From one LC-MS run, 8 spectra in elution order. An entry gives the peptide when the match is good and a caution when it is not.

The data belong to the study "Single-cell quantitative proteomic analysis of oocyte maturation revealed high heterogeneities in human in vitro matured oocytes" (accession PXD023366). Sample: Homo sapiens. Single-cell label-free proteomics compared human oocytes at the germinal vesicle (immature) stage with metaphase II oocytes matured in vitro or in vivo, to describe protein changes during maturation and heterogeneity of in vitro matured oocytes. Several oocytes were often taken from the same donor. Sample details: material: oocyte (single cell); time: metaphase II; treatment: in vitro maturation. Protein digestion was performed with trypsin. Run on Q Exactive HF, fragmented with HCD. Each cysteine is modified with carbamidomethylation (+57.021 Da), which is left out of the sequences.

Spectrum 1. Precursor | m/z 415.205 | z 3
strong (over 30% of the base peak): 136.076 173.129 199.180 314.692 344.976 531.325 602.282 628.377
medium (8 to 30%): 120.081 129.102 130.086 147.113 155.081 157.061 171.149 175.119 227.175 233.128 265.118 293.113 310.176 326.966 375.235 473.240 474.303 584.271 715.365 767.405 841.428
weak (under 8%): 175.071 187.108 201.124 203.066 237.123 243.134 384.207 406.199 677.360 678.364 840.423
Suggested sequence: PYTDPDHASLK, less likely
Peak annotations: y1 = 147.113, y7 = 767.405, y7++ = 384.207, y1-H2O = 129.102, y1-NH3 = 130.086, y4-NH3++ = 201.124, a2 = 233.128, imm Y = 136.076

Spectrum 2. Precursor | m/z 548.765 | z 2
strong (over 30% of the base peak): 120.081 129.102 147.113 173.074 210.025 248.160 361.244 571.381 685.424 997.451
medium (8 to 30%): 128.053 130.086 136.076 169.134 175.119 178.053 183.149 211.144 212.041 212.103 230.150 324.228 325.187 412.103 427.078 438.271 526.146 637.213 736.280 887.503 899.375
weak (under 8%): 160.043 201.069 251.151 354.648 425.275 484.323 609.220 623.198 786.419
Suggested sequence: no reliable match

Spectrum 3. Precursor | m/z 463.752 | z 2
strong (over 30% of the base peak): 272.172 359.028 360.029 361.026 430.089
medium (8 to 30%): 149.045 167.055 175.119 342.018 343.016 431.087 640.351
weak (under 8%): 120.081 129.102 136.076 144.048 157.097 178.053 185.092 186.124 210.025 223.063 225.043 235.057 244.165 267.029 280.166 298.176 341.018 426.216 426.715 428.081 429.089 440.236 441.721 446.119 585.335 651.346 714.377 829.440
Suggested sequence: PSLLEDPR, more likely than not
Peak annotations: y1 = 175.119, y2 = 272.172, y7 = 829.440, b2 = 185.092, b3 = 298.176, b3-H2O = 280.166, a2 = 157.097

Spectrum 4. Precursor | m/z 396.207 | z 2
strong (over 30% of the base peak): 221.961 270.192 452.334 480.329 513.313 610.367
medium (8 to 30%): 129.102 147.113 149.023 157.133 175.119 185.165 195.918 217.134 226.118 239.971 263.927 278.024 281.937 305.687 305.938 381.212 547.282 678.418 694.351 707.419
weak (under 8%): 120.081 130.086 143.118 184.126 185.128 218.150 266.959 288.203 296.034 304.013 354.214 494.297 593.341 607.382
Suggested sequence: PFSQGQK, about even
Peak annotations: y1 = 147.113, y5 = 547.282, y6 = 694.351, y1-H2O = 129.102, y1-NH3 = 130.086, a2 = 217.134, imm F = 120.081

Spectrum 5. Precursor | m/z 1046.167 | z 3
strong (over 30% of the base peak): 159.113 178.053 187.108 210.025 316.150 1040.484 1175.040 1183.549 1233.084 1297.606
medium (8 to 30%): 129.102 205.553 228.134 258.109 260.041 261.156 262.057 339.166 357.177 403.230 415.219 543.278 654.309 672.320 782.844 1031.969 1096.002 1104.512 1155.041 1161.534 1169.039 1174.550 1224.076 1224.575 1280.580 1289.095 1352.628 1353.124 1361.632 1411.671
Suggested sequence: SVEVQEVGTQGSPVEVQEAGTQQSLQAANK, carrying a potassium ion in place of a proton (+37.956 Da) at an undetermined site, about even
Peak annotations: y2 = 261.156, y4 = 403.230, y20++ = 1040.484, y21++ = 1104.512, y22++ = 1155.041, y23++ = 1183.549, y24++ = 1233.084, y25++ = 1297.606, y26++ = 1361.632, b2 = 187.108, b3 = 316.150, b4 = 415.219, b5 = 543.278, b6 = 672.320, y1-H2O = 129.102, y20-NH3++ = 1031.969, y21-NH3++ = 1096.002, y23-H2O++ = 1174.550, y23-NH3++ = 1175.040, y24-H2O++ = 1224.076, y24-NH3++ = 1224.575, y25-NH3++ = 1289.095, y26-H2O++ = 1352.628, y26-NH3++ = 1353.124, b6-H2O = 654.309, a2 = 159.113, internal-VQ = 228.134, internal-QE = 258.109, internal-EVQ-H2O = 339.166, internal-EVQ = 357.177

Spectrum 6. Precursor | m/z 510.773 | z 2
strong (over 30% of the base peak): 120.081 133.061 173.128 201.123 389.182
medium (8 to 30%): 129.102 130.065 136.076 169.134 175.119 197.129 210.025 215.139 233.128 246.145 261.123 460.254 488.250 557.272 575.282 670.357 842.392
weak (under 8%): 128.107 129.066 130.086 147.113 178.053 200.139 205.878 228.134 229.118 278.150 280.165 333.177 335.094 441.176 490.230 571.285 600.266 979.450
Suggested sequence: NFVDIVDAK, less likely; else LTSEEIEAK as its M+1 isotope, less likely
More than one sequence is compatible with the scan.
Peak annotations for the leading candidate: y1 = 147.113, y3 = 333.177, y1-H2O = 129.102, y1-NH3 = 130.086, y2-H2O = 200.139, y2-NH3 = 201.123, b5-H2O = 571.285, b6-H2O = 670.357, imm F = 120.081

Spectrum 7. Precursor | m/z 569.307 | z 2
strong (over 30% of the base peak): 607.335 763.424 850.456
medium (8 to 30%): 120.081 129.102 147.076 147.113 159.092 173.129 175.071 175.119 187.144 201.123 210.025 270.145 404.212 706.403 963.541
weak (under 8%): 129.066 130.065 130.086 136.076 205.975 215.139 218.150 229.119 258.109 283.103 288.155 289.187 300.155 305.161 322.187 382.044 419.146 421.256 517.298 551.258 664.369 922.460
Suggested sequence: SSISGVWVFR, almost certain
Calculated mass: 1136.5978 Da
Cleavages seen: 8 of 9
Species: Homo sapiens
Peak annotations: y1 = 175.119, y2 = 322.187, y3 = 421.256, y4 = 607.335, y5 = 706.403, y6 = 763.424, y7 = 850.456, y8 = 963.541, b2 = 175.071, b3 = 288.155, y2-NH3 = 305.161, b3-H2O = 270.145, a2 = 147.076, internal-SI-CO = 173.129, internal-SI = 201.123, imm F = 120.081, imm W = 159.092

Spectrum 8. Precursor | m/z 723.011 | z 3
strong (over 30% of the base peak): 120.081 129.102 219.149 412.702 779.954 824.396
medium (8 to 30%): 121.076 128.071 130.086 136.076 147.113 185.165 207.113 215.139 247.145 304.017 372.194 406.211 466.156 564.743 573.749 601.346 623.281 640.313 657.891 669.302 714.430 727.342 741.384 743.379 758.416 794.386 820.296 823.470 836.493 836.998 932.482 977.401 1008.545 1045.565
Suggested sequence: EISLHLNAVDVVPSSFCVK + an iron(III) ion in place of three protons (+52.911 Da) (site open), about even
Peak annotations: y1 = 147.113, y3 = 406.211, y5 = 640.313, y6 = 727.342, y7 = 824.396, y7++ = 412.702, y1-H2O = 129.102, y1-NH3 = 130.086, y5-NH3 = 623.281, imm F = 120.081